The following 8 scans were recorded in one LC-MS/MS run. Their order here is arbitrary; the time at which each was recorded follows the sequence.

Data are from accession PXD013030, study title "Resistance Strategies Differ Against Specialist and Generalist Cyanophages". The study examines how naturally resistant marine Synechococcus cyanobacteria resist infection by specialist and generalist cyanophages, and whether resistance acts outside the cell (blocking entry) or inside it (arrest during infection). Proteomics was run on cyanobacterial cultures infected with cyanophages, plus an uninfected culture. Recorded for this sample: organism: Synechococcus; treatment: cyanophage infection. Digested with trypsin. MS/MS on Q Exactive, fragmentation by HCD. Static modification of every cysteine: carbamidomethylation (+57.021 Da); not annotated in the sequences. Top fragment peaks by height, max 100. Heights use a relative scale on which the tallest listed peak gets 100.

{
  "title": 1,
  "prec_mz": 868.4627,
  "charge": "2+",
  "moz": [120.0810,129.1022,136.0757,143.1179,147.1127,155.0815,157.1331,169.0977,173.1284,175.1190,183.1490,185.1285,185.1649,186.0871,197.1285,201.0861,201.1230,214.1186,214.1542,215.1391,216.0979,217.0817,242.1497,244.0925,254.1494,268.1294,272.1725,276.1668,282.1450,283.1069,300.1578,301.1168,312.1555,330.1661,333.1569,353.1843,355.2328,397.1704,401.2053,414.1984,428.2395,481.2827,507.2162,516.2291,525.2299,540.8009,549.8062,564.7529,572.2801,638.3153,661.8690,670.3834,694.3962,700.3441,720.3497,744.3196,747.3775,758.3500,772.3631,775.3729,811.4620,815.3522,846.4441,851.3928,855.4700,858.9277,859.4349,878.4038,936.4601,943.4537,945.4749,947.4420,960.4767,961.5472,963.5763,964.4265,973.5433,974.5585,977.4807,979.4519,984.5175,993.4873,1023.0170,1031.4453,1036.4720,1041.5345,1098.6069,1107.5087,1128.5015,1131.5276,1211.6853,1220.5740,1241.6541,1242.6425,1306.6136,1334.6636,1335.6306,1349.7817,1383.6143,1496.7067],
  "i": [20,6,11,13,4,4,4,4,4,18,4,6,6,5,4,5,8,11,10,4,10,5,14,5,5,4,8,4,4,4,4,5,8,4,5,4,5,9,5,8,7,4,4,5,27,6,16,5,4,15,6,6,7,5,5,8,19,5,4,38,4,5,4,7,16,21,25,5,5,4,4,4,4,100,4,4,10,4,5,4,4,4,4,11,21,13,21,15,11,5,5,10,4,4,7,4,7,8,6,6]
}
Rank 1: [-17.0265]-QGLDQLHPAVTAFLSR (confident)
Labelled peaks:
y1: 175.1190
y9: 961.5472
y10: 1098.6069
y10^2: 549.8062
y11: 1211.6853
y12^2: 670.3834
b3: 282.1450
b4: 397.1704
b5: 525.2299
b6: 638.3153
b7: 775.3729
y10-H2O^2: 540.8009
y12-NH3^2: 661.8690
b5-H2O: 507.2162
b7-NH3: 758.3500
a3: 254.1494
a7: 747.3775
internal GLDQ: 414.1984
imm(F): 120.0810
Eluted at 199.6 min

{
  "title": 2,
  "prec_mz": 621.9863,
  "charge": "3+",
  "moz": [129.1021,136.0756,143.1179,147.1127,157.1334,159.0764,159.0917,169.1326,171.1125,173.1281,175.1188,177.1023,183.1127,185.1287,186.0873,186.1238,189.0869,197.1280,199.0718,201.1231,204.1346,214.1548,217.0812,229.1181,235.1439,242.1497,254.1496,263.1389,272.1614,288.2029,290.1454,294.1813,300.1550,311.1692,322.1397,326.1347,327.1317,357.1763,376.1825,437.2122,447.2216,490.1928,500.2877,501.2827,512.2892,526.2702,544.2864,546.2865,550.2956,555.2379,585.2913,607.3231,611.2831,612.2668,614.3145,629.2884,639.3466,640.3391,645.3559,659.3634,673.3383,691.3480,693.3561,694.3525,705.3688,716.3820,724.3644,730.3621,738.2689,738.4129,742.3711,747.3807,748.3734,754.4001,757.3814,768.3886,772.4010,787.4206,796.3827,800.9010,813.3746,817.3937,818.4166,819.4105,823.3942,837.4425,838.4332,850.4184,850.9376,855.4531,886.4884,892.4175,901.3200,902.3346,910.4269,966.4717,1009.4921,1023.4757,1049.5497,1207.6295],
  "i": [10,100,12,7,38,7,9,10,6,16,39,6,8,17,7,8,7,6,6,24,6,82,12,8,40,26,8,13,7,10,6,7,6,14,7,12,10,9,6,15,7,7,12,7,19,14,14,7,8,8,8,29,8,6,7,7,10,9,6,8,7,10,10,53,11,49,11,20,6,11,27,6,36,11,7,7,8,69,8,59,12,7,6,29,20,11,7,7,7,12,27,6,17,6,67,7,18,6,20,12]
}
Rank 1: LQDQGSLLVSESGLFDR (confident)
Labelled peaks:
y1: 175.1188
y2: 290.1454
y3: 437.2122
y4: 550.2956
y5: 607.3231
y6: 694.3525
y7: 823.3942
y8: 910.4269
y9: 1009.4921
b2: 242.1497
b3: 357.1763
b6: 629.2884
b7: 742.3711
b8: 855.4531
y8-H2O: 892.4175
b6-H2O: 611.2831
b6-NH3: 612.2668
b7-H2O: 724.3644
b8-H2O: 837.4425
b8-NH3: 838.4332
a2: 214.1548
Eluted at 184.4 min

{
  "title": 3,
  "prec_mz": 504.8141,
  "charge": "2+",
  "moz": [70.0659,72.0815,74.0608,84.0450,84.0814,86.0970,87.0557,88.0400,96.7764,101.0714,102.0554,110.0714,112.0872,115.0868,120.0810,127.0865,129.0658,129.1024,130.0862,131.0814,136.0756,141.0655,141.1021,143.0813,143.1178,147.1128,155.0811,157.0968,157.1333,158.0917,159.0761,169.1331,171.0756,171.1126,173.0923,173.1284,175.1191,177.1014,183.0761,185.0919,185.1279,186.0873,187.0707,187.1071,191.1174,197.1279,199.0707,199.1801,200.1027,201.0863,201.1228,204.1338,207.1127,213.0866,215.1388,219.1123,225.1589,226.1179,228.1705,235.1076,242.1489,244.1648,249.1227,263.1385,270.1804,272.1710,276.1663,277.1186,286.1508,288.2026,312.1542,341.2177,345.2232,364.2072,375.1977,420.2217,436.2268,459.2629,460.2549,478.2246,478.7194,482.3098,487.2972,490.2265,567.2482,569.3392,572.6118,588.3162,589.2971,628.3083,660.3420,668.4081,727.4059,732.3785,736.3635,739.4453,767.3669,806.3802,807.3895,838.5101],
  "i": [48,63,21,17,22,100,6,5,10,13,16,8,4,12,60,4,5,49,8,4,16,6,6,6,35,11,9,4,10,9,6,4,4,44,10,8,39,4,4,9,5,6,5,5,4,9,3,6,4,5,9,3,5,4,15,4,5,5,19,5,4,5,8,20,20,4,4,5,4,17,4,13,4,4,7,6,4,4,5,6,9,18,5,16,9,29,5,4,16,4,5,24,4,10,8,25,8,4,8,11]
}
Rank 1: AVVAVSPPLR (confident)
Labelled peaks:
y1: 175.1191
y2: 288.2026
y4: 482.3098
y5: 569.3392
y6: 668.4081
y7: 739.4453
y8: 838.5101
b2: 171.1126
b3: 270.1804
b4: 341.2177
y1-NH3: 158.0917
y5-H2O^2: 276.1663
a2: 143.1178
internal SP-CO: 157.0968
internal SP: 185.0919
internal VS: 187.1071
imm(P): 70.0659
imm(V): 72.0815
imm(L/I): 86.0970
imm(R-NH3): 112.0872
Eluted at 106.8 min

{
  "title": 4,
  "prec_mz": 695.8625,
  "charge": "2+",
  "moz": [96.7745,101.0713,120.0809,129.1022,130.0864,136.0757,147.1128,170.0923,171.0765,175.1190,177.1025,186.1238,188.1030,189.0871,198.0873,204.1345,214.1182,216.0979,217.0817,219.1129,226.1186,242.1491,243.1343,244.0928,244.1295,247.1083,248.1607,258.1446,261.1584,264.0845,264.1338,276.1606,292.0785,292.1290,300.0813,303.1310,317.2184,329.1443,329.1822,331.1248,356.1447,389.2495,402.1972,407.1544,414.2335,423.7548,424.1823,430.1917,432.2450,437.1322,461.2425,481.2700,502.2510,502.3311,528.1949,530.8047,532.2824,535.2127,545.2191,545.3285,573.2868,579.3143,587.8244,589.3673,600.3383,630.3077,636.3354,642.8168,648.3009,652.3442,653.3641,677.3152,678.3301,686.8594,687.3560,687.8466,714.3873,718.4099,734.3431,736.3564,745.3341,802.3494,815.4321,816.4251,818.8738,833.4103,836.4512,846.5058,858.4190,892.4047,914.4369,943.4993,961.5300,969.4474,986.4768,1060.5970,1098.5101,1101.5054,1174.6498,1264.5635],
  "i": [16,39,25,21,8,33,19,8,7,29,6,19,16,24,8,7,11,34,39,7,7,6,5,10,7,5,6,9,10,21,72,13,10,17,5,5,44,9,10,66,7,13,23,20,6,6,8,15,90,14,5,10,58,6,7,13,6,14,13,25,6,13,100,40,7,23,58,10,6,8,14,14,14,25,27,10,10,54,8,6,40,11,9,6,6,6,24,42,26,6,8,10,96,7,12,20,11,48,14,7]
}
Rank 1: SENVDKESLLTR (confident)
Labelled peaks:
y1: 175.1190
y3: 389.2495
y4: 502.3311
y5: 589.3673
y6: 718.4099
y7: 846.5058
y7^2: 423.7548
y8: 961.5300
y8^2: 481.2700
y9: 1060.5970
y9^2: 530.8047
y10: 1174.6498
y10^2: 587.8244
y11^2: 652.3442
b2: 217.0817
b3: 331.1248
b4: 430.1917
b5: 545.2191
b7: 802.3494
y10-NH3^2: 579.3143
b5-NH3: 528.1949
a2: 189.0871
a3: 303.1310
a4: 402.1972
p-H2O^2: 686.8594
p-NH3^2: 687.3560
internal NVD: 329.1443
Eluted at 83.9 min

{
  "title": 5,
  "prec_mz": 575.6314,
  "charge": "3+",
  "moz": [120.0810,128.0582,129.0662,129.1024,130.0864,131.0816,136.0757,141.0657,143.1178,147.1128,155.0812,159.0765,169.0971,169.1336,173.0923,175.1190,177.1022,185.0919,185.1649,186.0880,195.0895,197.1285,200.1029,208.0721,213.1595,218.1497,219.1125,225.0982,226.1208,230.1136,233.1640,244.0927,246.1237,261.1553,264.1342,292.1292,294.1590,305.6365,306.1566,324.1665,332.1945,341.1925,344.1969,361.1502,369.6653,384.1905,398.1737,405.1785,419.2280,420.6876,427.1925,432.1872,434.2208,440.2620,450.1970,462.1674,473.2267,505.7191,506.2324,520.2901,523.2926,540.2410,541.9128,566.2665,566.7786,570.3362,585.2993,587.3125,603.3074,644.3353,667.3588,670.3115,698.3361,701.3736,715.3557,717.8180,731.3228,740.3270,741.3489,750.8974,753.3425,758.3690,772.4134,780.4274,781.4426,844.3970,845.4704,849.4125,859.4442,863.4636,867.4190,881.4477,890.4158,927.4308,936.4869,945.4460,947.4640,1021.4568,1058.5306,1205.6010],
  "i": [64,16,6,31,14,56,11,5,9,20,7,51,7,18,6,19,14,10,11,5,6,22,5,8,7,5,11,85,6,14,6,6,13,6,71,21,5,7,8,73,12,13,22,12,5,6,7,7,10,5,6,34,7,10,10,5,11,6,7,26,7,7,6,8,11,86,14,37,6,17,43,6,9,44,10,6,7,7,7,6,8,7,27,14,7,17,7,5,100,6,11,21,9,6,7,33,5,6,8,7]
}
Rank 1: SHVPVFITEQM[+15.9949]VGHK (confident)
Labelled peaks:
y1: 147.1128
y3: 341.1925
y4: 440.2620
y6: 715.3557
y7: 844.3970
y8: 945.4460
y8^2: 473.2267
y9: 1058.5306
y10: 1205.6010
y10^2: 603.3074
y13^2: 750.8974
b2: 225.0982
b3: 324.1665
b5: 520.2901
b6: 667.3588
y1-H2O: 129.1024
y1-NH3: 130.0864
y6-NH3: 698.3361
y8-CH4SO: 881.4477
y8-H2O: 927.4308
b3-H2O: 306.1566
internal PVF: 344.1969
imm(F): 120.0810
Eluted at 105.1 min

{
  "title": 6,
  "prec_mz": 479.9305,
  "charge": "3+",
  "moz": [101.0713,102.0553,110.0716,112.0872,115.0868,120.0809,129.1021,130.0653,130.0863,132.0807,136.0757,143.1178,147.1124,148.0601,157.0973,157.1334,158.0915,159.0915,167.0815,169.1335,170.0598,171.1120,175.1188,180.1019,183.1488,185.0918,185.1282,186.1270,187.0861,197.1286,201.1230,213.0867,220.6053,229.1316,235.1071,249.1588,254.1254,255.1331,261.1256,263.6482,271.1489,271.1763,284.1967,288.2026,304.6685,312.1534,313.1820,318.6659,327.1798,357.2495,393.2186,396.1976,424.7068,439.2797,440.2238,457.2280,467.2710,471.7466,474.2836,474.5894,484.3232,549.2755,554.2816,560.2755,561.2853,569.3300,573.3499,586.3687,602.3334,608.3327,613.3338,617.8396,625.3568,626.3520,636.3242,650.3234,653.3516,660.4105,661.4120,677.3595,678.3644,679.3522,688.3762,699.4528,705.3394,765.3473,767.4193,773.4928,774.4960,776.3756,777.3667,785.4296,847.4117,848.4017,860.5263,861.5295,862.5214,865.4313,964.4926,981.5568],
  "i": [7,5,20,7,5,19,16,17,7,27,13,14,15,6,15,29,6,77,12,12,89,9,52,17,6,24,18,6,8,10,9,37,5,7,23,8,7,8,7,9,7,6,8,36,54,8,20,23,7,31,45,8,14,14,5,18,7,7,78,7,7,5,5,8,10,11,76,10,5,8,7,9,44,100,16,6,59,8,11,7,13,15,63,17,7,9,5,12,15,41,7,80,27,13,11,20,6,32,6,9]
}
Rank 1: WNRPVPDVWLR (confident)
Labelled peaks:
y1: 175.1188
y2: 288.2026
y3: 474.2836
y4: 573.3499
y5: 688.3762
y6: 785.4296
y6^2: 393.2186
y8: 981.5568
y9^2: 569.3300
y10^2: 626.3520
b3: 457.2280
b4: 554.2816
b5: 653.3516
b5^2: 327.1798
b7: 865.4313
b8: 964.4926
y1-NH3: 158.0915
y2-NH3: 271.1763
y3-NH3^2: 229.1316
y6-H2O: 767.4193
y10-NH3^2: 617.8396
b3-NH3^2: 220.6053
b5-NH3: 636.3242
b5-NH3^2: 318.6659
b7-NH3: 848.4017
b7-NH3^2: 424.7068
a5: 625.3568
internal PV-CO: 169.1335
internal PD-CO: 185.0918
internal PV: 197.1286
internal PD: 213.0867
internal NR: 271.1489
internal VPD: 312.1534
internal NRPV: 467.2710
imm(R-NH3): 112.0872
imm(W): 159.0915
Eluted at 151.5 min

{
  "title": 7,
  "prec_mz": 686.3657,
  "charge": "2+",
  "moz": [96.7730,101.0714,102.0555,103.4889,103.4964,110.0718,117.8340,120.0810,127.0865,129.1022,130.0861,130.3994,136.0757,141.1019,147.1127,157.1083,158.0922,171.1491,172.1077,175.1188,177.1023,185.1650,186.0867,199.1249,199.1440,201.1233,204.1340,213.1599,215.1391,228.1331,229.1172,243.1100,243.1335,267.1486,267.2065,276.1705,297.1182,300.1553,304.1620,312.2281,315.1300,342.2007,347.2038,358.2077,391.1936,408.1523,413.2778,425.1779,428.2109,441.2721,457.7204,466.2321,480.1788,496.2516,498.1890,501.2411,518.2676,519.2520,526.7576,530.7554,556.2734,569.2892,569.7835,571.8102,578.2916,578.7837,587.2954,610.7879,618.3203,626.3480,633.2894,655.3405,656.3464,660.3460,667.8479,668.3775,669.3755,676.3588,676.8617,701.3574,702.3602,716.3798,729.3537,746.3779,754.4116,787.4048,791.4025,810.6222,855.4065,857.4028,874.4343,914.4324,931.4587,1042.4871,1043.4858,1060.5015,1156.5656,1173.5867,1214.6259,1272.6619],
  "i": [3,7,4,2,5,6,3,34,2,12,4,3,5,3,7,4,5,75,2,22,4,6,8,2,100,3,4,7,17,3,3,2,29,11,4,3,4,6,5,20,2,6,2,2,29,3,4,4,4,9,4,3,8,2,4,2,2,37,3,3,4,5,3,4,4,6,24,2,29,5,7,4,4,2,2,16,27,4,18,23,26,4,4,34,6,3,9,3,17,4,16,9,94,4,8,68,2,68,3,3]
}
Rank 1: VVLEGQQVQSER (confident)
Labelled peaks:
y1: 175.1188
y2: 304.1620
y3: 391.1936
y4: 519.2520
y5: 618.3203
y6: 746.3779
y7: 874.4343
y8: 931.4587
y8^2: 466.2321
y9: 1060.5015
y9^2: 530.7554
y10: 1173.5867
y10^2: 587.2954
y11: 1272.6619
b2: 199.1440
b3: 312.2281
b4: 441.2721
b6: 626.3480
b7: 754.4116
y1-H2O: 157.1083
y1-NH3: 158.0922
y4-H2O: 501.2411
y6-NH3: 729.3537
y7-NH3: 857.4028
y8-NH3: 914.4324
y8-NH3^2: 457.7204
y9-H2O: 1042.4871
y10-NH3: 1156.5656
y10-H2O^2: 578.2916
y10-NH3^2: 578.7837
a2: 171.1491
a4: 413.2778
internal VL-CO: 185.1650
internal GQ: 186.0867
internal VL: 213.1599
internal LE-CO: 215.1391
internal QV: 228.1331
internal LE: 243.1335
internal EGQ-H2O: 297.1182
internal LEG: 300.1553
internal EGQ: 315.1300
internal VLE: 342.2007
internal LEGQ: 428.2109
imm(Q): 101.0714
imm(E): 102.0555
Eluted at 81.4 min

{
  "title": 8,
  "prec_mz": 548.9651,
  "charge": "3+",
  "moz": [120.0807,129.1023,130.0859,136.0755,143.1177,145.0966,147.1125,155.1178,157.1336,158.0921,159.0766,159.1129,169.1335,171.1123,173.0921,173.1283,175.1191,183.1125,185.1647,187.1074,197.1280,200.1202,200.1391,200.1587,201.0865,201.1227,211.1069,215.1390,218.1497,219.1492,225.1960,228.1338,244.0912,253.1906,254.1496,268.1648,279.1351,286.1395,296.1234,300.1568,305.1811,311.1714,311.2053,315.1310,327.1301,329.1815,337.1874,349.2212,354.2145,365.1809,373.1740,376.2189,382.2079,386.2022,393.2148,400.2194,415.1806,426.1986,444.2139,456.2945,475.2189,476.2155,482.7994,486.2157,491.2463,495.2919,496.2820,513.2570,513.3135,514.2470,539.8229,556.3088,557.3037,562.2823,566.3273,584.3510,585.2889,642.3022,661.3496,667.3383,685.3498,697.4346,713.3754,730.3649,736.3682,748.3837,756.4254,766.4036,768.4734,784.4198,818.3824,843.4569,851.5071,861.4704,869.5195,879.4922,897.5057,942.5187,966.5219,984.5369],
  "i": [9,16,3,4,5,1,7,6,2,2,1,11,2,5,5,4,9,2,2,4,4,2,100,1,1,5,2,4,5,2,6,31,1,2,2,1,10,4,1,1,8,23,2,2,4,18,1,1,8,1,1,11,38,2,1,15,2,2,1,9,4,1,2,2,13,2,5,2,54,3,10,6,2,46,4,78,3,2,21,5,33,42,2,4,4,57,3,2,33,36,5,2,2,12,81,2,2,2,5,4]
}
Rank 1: AKADGLEVLSVADASAK (confident)
Labelled peaks:
y1: 147.1125
y2: 218.1497
y3: 305.1811
y4: 376.2189
y5: 491.2463
y6: 562.2823
y7: 661.3496
y8: 748.3837
y9: 861.4704
b2: 200.1391
b4: 386.2022
b6: 556.3088
b7: 685.3498
b8: 784.4198
b9: 897.5057
b10: 984.5369
y1-H2O: 129.1023
y1-NH3: 130.0859
y2-NH3: 201.1227
y9-H2O: 843.4569
y10-H2O: 942.5187
b2-NH3: 183.1125
b3-NH3: 254.1496
b5-NH3: 426.1986
b7-H2O: 667.3383
b8-H2O: 766.4036
b9-H2O: 879.4922
b10-H2O: 966.5219
a8: 756.4254
internal ADG: 244.0912
internal DGL: 286.1395
internal GLE: 300.1568
internal SVAD: 373.1740
internal DGLE: 415.1806
Eluted at 135.0 min